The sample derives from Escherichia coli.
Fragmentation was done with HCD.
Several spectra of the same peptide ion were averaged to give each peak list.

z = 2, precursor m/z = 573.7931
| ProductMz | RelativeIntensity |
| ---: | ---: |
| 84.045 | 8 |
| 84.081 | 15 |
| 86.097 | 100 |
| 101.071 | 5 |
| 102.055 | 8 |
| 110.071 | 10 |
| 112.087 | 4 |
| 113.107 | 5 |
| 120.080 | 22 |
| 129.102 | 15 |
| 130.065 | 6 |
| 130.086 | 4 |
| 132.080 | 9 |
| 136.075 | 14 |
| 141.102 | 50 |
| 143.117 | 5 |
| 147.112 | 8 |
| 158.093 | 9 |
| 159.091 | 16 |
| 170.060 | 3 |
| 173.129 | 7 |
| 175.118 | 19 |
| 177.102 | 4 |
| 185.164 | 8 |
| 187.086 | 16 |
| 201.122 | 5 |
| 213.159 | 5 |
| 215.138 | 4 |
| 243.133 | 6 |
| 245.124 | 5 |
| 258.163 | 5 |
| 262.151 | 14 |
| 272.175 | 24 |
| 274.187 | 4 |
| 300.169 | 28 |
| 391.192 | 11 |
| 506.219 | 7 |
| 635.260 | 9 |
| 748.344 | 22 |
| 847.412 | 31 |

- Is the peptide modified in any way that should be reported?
  The answer is no.

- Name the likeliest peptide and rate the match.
  LWVLEDESR (prob. 0.99)

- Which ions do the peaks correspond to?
  175.118: y1 +R
262.151: y2 +S
391.192: y3 +E
506.219: y4 +D
635.260: y5 +E
748.344: y6 +L
847.412: y7 +V
300.169: b2 +LW
158.093: y1-NH3
245.124: y2-NH3
272.175: a2
185.164: internal VL-CO
213.159: internal VL
215.138: internal LE-CO
243.133: internal LE
84.045: E-H2O immonium
86.097: L/I immonium
102.055: E immonium
112.087: R-NH3 immonium
159.091: W immonium

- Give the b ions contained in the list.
  b2.